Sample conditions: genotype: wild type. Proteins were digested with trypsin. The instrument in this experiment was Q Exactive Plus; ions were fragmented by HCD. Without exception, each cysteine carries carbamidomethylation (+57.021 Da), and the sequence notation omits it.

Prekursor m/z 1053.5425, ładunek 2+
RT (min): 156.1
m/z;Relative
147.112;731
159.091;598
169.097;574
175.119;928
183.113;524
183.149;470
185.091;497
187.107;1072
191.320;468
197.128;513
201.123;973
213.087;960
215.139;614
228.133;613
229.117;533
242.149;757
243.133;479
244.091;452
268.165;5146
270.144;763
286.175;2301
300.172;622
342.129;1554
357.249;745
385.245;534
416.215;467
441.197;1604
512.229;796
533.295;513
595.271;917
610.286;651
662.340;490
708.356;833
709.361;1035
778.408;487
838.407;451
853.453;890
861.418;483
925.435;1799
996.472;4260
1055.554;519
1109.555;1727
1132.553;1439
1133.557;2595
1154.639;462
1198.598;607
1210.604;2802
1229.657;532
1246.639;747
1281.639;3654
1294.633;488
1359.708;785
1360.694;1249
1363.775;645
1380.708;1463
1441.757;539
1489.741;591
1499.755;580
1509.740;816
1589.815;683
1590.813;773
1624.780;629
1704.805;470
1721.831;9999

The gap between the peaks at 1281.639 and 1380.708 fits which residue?
The step is 99.069; valine (V) has residue mass 99.068 and matches it.

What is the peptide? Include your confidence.
- VSVVPDEVATIASEVNSFSR | 99%

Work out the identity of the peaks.
169.10 is b2-18, 175.12 is y1, 185.09 is internal PD-28, 187.11 is b2, 197.13 is internal VP, 201.12 is internal EV-28, 213.09 is internal PD, 215.14 is internal TI, 229.12 is internal EV, 268.17 is b3-18, 286.18 is b3, 342.13 is internal PDE, 357.25 is a4, 385.25 is b4, 441.20 is internal VPDE, 708.36 is b7-18, 709.36 is y6, 838.41 is y7, 861.42 is y16^2+, 925.44 is y8, 996.47 is y9, 1109.56 is y10, 1210.60 is y11, 1281.64 is y12, 1380.71 is y13, 1509.74 is y14, 1624.78 is y15, 1704.81 is y16-17, 1721.83 is y16

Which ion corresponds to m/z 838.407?
At m/z 838.407 the ion is y7, which denotes the last 7 residues (EVNSFSR), charge 1+.

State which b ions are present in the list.
b2, b3 and b4.

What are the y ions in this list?
y1, y6, y7, y8, y9, y10, y11, y12, y13, y14, y15 and y16.